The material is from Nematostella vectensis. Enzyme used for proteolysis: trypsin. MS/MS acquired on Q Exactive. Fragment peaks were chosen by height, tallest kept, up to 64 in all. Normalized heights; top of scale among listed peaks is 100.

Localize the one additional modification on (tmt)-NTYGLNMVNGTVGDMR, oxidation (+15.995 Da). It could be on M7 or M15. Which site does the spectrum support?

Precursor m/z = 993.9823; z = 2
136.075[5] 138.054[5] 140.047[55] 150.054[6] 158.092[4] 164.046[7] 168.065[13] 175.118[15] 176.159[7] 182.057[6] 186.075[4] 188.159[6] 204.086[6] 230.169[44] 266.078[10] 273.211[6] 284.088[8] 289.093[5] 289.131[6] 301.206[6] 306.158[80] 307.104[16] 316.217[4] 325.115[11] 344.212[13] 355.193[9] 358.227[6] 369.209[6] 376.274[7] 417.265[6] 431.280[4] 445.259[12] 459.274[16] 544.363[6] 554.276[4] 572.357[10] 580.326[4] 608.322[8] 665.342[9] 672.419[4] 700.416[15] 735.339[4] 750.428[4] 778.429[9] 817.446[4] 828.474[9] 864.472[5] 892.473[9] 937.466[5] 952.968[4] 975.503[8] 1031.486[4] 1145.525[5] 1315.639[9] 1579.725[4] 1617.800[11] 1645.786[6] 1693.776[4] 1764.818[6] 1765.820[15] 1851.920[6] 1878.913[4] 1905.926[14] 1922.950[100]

The answer is M7, corresponding to (tmt)-NTYGLNM(ox)VNGTVGDMR. Judged by y2 at 306.158 and y7 at 735.339, the fit is to M7 and not to M15.

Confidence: high
Assigned peaks: [(175.118, "y1"), (306.158, "y2"), (735.339, "y7"), (344.212, "b1"), (445.259, "b2"), (608.322, "b3"), (665.342, "b4"), (778.429, "b5"), (892.473, "b6"), (158.092, "y1-NH3"), (289.131, "y2-NH3"), (1031.486, "y10-CH4SO"), (1145.525, "y11-CH4SO"), (1315.639, "y13-CH4SO"), (975.503, "b7-CH4SO"), (1617.800, "b14-CH4SO"), (316.217, "a1"), (417.265, "a2"), (580.326, "a3"), (750.428, "a5"), (864.472, "a6"), (136.075, "imm. Y"), (230.169, "intact tag")]